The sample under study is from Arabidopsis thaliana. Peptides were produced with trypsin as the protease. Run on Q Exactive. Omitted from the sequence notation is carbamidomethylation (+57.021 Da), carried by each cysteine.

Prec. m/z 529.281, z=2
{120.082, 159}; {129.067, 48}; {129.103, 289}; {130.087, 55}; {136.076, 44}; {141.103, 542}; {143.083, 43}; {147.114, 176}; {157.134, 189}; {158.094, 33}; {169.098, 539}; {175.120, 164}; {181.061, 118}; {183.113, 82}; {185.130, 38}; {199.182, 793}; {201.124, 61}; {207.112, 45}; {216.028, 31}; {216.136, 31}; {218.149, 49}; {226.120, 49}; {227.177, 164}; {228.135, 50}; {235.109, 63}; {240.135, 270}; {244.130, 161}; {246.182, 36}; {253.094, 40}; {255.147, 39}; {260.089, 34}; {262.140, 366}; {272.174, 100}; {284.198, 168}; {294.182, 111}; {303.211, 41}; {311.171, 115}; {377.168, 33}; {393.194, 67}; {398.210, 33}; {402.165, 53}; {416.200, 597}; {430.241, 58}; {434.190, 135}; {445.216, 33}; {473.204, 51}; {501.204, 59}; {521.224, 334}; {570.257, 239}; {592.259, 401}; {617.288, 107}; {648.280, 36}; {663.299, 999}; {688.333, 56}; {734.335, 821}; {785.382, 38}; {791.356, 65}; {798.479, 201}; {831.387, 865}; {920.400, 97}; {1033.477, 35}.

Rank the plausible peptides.
LIPAAASGDS[+27.9949]K - 0.90

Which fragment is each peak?
129.103: y1-H2O; 130.087: y1-NH3; 141.103: internal-PA-CO; 143.083: internal-AA; 147.114: y1; 169.098: internal-PA; 199.182: a2; 227.177: b2; 240.135: internal-PAA; 244.130: y2-H2O; 260.089: internal-SGD; 262.140: y2; 311.171: internal-PAAA; 377.168: y3; 416.200: y9^2; 434.190: y4; 521.224: y5; 592.259: y6; 663.299: y7; 734.335: y8; 831.387: y9